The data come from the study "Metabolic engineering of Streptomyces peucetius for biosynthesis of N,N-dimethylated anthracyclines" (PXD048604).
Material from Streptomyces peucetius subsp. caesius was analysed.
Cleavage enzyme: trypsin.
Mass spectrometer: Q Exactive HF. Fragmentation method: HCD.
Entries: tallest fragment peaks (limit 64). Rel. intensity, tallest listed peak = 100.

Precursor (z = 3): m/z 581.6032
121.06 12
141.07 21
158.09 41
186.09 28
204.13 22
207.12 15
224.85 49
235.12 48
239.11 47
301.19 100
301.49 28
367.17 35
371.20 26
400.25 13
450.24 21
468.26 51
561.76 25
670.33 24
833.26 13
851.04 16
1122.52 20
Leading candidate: NANSAYHDTVAMPHSK
Match probability: 90%
Competing matches: -
Modifications: none
Explained intensity: 36%
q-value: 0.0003
Observed mass: 1741.788 Da
Residues whose order the peaks leave open: N1-A2, N3-Y6, H7-V10, A11-M12, H14-K16
Ions assigned:
121.06 12 unassigned
141.07 21 unassigned
158.09 41 a2
186.09 28 b2
204.13 22 unassigned
207.12 15 unassigned
224.85 49 unassigned
235.12 48 unassigned
239.11 47 unassigned
301.19 100 unassigned
301.49 28 unassigned
367.17 35 unassigned
371.20 26 y3
400.25 13 unassigned
450.24 21 y4-H2O
468.26 51 y4
561.76 25 y10 2+
670.33 24 y6
833.26 13 unassigned
851.04 16 unassigned
1122.52 20 y10